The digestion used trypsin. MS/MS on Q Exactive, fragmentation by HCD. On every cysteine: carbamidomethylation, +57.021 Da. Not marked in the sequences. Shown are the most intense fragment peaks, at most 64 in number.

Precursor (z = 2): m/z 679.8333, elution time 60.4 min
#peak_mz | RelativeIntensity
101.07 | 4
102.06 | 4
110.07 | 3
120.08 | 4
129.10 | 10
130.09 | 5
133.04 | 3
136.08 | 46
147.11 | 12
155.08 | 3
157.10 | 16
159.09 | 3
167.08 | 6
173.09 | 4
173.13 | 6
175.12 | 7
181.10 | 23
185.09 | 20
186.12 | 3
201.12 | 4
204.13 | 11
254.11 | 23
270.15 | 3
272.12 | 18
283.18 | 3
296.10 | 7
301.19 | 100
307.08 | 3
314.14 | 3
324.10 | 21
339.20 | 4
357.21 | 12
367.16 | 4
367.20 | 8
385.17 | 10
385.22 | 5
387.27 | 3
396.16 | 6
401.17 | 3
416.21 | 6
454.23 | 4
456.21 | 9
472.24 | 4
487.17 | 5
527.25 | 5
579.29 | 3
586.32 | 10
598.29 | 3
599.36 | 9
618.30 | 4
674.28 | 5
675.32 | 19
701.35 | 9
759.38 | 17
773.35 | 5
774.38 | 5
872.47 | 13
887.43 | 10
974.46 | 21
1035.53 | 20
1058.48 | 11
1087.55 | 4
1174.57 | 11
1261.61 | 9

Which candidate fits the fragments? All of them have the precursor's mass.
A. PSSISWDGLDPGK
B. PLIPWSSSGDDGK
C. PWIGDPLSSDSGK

Choice A, PSSISWDGLDPGK.

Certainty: 0.99
Peak labels: 129.10 y1-H2O; 130.09 y1-NH3; 147.11 y1; 155.08 internal PG; 157.10 a2; 159.09 Imm-W; 167.08 b2-H2O; 173.13 internal SI-CO; 185.09 b2; 186.12 y2-H2O; 201.12 internal SI; 204.13 y2; 254.11 b3-H2O; 272.12 b3; 283.18 y3-H2O; 301.19 y3; 367.20 b4-H2O; 401.17 internal DGLD; 416.21 y4; 454.23 b5-H2O; 472.24 b5; 586.32 y6; 701.35 y7; 773.35 b7; 887.43 y8; 974.46 y9; 1058.48 b10; 1087.55 y10; 1174.57 y11; 1261.61 y12